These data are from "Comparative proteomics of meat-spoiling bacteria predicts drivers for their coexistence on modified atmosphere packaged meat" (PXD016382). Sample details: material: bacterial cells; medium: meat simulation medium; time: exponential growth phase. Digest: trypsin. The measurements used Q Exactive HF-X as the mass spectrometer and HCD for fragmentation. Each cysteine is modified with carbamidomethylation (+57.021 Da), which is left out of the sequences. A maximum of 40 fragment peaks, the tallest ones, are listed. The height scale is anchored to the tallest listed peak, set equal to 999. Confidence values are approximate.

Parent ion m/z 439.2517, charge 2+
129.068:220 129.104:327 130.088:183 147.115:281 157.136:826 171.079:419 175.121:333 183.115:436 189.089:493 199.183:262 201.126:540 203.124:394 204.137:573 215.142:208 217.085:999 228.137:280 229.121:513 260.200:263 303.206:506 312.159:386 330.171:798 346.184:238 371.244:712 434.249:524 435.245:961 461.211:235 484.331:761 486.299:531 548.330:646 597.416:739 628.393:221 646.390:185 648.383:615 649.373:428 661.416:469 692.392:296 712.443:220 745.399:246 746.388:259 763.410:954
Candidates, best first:
- IDTIMVGK with an M+1 precursor: 0.90
- TDLIIM(ox)R: 0.05
Another sequence also explains some of the peaks.
Modifications: none
Molecular formula: C38H69N9O12S
Theoretical neutral mass: 875.4786 Da
Intensity explained: 39%
Fragment ions under the best match: y7 at 763.410, b3 at 330.171, y6 at 648.383, y2 at 204.137, a2 at 201.126, y4 at 434.249, b2 at 229.121, y3 at 303.206, b3-H2O at 312.159, y1-H2O at 129.104, y1 at 147.115, y7-NH3 at 746.388, y7-H2O at 745.399, int TIM at 346.184, int DTIM at 461.211, y1-NH3 at 130.088